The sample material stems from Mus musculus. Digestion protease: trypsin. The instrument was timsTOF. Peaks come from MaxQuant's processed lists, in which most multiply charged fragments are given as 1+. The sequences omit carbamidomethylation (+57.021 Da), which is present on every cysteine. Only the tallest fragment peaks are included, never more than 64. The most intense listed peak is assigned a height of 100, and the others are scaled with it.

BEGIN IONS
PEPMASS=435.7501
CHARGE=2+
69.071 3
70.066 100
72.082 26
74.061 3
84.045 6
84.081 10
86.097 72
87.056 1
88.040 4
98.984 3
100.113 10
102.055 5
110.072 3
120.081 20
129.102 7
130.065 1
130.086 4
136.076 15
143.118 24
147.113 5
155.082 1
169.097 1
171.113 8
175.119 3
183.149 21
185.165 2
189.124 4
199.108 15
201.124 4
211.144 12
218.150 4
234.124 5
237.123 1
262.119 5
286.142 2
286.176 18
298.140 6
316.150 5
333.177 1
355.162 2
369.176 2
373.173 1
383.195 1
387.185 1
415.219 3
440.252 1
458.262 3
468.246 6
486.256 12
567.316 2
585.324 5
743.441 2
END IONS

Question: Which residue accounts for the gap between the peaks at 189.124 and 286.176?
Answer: That is a gap of 97.052, so it matches proline (P) (residue mass 97.053).

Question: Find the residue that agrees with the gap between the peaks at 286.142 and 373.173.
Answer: Subtraction gives 87.031, which matches the residue mass of serine (S) (87.032).

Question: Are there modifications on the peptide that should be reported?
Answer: Nope.

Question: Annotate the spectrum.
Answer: y2 +IG = 189.124, y3 +P = 286.176, b2 +AV = 171.113, b3 +D = 286.142, b4 +S = 373.173, b5 +L = 486.256, b6 +V = 585.324, b4-H2O = 355.162, b5-H2O = 468.246, b6-H2O = 567.316, a2 = 143.118, a5 = 458.262, int. PI-CO = 183.149, int. SL = 201.124, int. PI = 211.144, int. DSL-H2O = 298.140, int. DSL = 316.150, int. VDSL = 415.219, imm(P) = 70.066, imm(V) = 72.082, imm(L/I) = 86.097, imm(D) = 88.040

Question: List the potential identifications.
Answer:
  AVDSLVPIG - 99%